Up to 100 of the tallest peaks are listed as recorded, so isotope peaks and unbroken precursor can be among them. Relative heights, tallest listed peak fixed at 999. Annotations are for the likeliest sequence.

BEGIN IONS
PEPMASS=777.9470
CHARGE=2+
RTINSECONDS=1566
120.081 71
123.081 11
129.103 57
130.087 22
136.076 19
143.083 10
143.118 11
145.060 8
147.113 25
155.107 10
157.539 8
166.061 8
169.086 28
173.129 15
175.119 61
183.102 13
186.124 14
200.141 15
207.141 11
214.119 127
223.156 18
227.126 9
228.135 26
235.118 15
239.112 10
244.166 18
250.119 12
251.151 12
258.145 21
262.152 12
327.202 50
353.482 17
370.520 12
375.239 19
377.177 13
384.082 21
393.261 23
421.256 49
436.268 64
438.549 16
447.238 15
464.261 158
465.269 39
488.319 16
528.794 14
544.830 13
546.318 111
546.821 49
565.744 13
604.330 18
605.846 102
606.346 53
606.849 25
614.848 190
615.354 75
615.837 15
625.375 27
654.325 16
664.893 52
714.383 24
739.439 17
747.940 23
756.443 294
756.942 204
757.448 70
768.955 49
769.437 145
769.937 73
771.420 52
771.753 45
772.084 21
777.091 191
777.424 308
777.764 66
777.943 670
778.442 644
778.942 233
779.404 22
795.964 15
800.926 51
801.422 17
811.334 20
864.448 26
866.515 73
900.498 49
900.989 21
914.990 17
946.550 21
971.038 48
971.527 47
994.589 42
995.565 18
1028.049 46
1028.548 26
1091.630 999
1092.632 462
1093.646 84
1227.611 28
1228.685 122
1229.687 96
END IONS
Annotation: 1091.630 y9 | 777.943 parent(2+) | 778.442 parent(2+)+i | 1092.632 y9+i | 778.942 parent(2+)+2i | 614.848 y10(2+) | 464.261 b4 | 769.437 parent-NH3(2+) | 214.119 b2 | 1228.685 y10 | 546.318 y9(2+) | 605.846 y10-H2O(2+) | 1229.687 y10+i | 615.354 y10(2+)+i | 769.937 parent-NH3(2+)+i | 866.515 y7 | 436.268 a4 | 175.119 y1 | 606.346 y10-H2O(2+)+i | 327.202 b3 | 546.821 y9(2+)+i | 994.589 y8 | 465.269 b4+i | 625.375 y5 | 606.849 y10-H2O(2+)+2i | 375.239 y3 | 223.156 int LH-CO | 488.319 y4 | 235.118 int HP | 186.124 a2 | 262.152 y2 | 251.151 int LH
Top hit: (carb)-GLLHPQQLHLLSR
Match confidence: high
Mass error: +0.3 ppm
Matched intensity: 64%
Bonds covered: 10 of 12
Source protein: Zinc finger CCCH domain-containing protein 14 (ZC3H14, Q6PJT7)
Protein positions: 559-571
Observed mass: 1553.879 Da
Order taken from the database: G1-L2, Q7-L8

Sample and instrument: Sample: Homo sapiens. Sample conditions: run type: fraction series; strain: HEK293; material: cells; fraction: 18. The protease used was trypsin. The spectra were recorded with HCD fragmentation.